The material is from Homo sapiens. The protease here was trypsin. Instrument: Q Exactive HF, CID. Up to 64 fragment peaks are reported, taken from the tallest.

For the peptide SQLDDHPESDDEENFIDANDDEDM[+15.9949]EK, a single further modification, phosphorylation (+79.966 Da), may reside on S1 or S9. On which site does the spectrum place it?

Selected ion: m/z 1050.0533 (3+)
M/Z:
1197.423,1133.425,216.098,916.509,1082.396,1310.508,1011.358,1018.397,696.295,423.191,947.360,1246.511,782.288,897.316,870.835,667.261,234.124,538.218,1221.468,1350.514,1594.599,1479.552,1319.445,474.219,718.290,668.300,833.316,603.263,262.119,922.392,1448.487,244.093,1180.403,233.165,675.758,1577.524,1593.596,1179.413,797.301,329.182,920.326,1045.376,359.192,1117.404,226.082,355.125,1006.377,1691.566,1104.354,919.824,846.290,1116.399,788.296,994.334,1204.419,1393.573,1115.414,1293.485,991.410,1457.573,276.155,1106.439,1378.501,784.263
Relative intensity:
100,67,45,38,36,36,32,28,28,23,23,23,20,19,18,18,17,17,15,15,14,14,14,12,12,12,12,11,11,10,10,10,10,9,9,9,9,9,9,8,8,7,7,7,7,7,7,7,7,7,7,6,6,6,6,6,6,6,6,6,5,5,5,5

The ion evidence from b2 at 216.098, b6 at 696.295 and b8 at 922.392 matches a modified S9 and not a modification on S1. The position is S9, as in SQLDDHPES[+79.9663]DDEENFIDANDDEDM[+15.9949]EK.

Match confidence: 0.99
Peak identities: 216.098 = b2 | 226.082 = int(EN-H2O) | 234.124 = int(NF-CO) | 244.093 = int(EN) | 262.119 = int(NF) | 276.155 = y2 | 329.182 = b3 | 359.192 = y3-CH4SO | 423.191 = y3 | 474.219 = y4-CH4SO | 538.218 = y4 | 603.263 = y5-CH4SO | 667.261 = y5 | 668.300 = a6 | 675.758 = b12-H3PO4 2+ | 696.295 = b6 | 718.290 = y6-CH4SO | 782.288 = y6 | 797.301 = b14-H3PO4 2+ | 833.316 = y7-CH4SO | 846.290 = b14 2+ | 870.835 = b15-H3PO4 2+ | 897.316 = y7 | 919.824 = b15 2+ | 920.326 = b15 2+ isotope | 922.392 = b8 | 947.360 = y8-CH4SO | 991.410 = b9-H3PO4 | 994.334 = y8-NH3 | 1011.358 = y8 | 1018.397 = y9-CH4SO | 1082.396 = y9 | 1106.439 = b10-H3PO4 | 1133.425 = y10-CH4SO | 1179.413 = y10-H2O | 1180.403 = y10-NH3 | 1197.423 = y10 | 1204.419 = b10 | 1221.468 = b11-H3PO4 | 1246.511 = y11-CH4SO | 1293.485 = y11-NH3 | 1310.508 = y11 | 1319.445 = b11 | 1350.514 = b12-H3PO4 | 1393.573 = y12-CH4SO | 1448.487 = b12 | 1457.573 = y12 | 1479.552 = b13-H3PO4 | 1577.524 = b13 | 1593.596 = b14-H3PO4 | 1594.599 = b14-H3PO4 isotope | 1691.566 = b14